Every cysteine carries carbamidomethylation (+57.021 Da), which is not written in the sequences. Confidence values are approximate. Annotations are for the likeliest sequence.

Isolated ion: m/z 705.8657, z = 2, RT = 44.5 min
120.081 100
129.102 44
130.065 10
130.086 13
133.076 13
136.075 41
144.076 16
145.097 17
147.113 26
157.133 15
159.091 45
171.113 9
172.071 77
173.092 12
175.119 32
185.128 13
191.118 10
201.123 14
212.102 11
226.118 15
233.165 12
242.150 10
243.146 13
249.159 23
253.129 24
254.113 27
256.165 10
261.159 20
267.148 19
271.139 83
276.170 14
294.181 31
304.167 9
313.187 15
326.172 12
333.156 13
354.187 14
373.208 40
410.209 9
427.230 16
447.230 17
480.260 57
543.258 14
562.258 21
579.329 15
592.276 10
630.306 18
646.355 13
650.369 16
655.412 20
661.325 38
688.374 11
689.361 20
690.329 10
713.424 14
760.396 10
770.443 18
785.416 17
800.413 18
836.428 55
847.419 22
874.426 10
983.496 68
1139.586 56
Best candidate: unidentified
Precursor neutral mass: 1409.717 Da

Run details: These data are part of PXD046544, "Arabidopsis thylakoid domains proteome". The sample is from Arabidopsis thaliana. Recorded for this sample: strain: Col-0; genotype: wild type; material: thylakoid grana fraction. Enzyme used for proteolysis: trypsin. Instrument and fragmentation method: Q Exactive, HCD.